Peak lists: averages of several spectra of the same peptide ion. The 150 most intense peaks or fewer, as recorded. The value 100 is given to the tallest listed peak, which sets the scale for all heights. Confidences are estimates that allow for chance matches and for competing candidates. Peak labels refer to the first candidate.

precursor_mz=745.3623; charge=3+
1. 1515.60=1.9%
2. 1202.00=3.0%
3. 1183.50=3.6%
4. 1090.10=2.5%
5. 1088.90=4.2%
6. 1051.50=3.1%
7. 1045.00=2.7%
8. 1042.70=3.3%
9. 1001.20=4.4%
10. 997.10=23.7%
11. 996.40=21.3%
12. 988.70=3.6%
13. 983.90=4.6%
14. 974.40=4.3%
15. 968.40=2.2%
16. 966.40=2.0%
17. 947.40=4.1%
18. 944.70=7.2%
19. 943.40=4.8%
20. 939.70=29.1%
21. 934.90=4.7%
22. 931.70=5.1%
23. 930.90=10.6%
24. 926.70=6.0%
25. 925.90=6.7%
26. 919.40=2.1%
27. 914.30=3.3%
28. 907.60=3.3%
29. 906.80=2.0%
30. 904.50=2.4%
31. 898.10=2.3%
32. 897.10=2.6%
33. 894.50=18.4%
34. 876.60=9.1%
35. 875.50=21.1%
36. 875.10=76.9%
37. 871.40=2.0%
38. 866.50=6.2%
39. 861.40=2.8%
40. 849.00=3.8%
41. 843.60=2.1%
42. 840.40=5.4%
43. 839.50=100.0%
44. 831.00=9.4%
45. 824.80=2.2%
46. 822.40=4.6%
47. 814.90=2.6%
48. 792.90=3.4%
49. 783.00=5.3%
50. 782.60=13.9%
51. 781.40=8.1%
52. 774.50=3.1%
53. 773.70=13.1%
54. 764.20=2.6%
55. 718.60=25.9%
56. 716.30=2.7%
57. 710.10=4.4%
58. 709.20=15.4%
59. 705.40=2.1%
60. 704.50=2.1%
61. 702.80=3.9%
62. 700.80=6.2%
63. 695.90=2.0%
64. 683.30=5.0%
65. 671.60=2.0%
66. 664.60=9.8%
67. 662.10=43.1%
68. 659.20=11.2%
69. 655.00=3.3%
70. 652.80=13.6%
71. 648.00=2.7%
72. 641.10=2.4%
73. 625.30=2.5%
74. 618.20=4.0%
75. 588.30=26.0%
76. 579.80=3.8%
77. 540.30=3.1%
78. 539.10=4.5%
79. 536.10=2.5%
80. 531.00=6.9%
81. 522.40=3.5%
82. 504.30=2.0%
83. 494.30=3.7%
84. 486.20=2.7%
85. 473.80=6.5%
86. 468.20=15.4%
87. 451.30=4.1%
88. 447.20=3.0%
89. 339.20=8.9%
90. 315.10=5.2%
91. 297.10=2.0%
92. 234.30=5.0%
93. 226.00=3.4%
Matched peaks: 839.50 y14++, 875.10 y15++, 662.10 y11++, 939.70 y16++, 718.60 y12++ or b12++, 996.40 y17++, 468.20 b4-H2O, 709.20 b12-H2O++ or y12-H2O++, 782.60 y13++, 652.80 y11-H2O++, 773.70 y13-H2O++ or y13-NH3++, 930.90 y16-NH3++ or y16-H2O++, 339.20 b3-H2O, 781.40 y7-H2O or b7-H2O, 1001.20 b17++, 486.20 b4
Putative peptide: ELNEANQLFDNFHTLVDSK
Estimated probability: 99%
Modified residues: none | Chemical formula: C98H148N26O34 | Share of listed intensity explained: 52% | Cleavages seen: 7 of 18 | Protein match: Exocyst complex component sec8 (sec8, O74562) | Taxon: Schizosaccharomyces pombe | Order taken from the database: E1-L2, Q7-L8, F9-D17, S18-K19

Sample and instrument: The sample material stems from Schizosaccharomyces pombe. Precursor fragmentation: CID. Fragment m/z values are accurate only to about 0.5.